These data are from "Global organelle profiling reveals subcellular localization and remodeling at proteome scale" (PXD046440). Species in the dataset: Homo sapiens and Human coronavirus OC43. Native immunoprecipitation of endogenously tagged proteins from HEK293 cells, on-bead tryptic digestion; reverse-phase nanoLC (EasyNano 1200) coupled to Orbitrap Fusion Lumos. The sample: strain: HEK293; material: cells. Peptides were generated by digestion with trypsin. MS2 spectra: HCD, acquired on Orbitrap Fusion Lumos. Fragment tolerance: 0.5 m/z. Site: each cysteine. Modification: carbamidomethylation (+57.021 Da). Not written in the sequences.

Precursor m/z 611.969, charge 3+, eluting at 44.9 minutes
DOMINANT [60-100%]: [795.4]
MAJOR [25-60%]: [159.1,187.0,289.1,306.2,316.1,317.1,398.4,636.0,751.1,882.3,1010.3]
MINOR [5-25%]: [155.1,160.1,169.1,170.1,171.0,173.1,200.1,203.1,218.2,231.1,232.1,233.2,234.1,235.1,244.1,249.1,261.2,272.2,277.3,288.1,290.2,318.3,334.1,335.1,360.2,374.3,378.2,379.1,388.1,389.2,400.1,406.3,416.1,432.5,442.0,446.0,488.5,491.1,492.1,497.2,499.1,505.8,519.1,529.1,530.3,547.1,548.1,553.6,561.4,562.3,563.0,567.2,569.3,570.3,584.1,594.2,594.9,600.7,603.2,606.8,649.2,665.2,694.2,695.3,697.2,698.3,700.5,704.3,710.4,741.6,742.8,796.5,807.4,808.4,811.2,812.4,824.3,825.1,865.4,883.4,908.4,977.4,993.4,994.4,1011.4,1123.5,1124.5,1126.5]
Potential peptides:
  WFTEFLQANQHDVAK: 99%
Modifications: none; Molecular formula: C85H120N22O24; Calculated monoisotopic mass: 1832.8846 Da; Matched intensity: 35%; Bonds covered: 9 of 14; Stretches of unproven order: W1-F2, Q10-V13, A14-K15
Assigned peaks: 159.1: immonium W, 751.1: y13²⁺, 316.1: b2-H2O, 306.2: a2, 882.3: y8, 636.0: y11²⁺, 1010.3: y9, 811.2: y7, 883.4: y8 isotope, 1011.4: y9 isotope, 824.3: b6 or y14²⁺, 569.3: y5 or b9²⁺, 218.2: y2, 700.5: y12²⁺, 562.3: y10²⁺, 334.1: b2, 812.4: y7 isotope, 442.0: y8²⁺, 1123.5: y10, 505.8: y9²⁺, 1124.5: y10 isotope, 200.1: y2-H2O, 697.2: y6, 406.3: y7²⁺